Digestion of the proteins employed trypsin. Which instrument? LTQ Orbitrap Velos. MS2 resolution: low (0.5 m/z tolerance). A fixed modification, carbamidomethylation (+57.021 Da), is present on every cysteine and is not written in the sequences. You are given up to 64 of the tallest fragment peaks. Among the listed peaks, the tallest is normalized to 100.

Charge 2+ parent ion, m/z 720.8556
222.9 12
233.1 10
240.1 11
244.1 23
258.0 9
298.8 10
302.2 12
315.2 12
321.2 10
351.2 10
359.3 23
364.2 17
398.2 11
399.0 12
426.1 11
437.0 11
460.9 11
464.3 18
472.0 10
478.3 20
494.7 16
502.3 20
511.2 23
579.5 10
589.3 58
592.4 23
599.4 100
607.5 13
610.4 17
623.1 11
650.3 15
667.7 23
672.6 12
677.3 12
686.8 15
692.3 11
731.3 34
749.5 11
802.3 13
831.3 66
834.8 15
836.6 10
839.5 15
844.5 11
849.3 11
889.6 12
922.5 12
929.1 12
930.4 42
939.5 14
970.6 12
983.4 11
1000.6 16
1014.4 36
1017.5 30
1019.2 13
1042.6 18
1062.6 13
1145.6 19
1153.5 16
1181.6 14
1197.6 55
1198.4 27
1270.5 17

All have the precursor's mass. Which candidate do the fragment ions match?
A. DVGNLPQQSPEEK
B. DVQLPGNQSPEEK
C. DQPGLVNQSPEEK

Option C: DQPGLVNQSPEEK.

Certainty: 0.99
What each peak is: 502.3: y4+; 589.3: y5+; 359.3: y6++; 831.3: y7+; 930.4: y8+; 1197.6: y11+; 599.4: y11++; 244.1: b2+; 398.2: b4+; 511.2: b5+; 610.4: b6+; 939.5: b9+; 922.5: b9-NH3+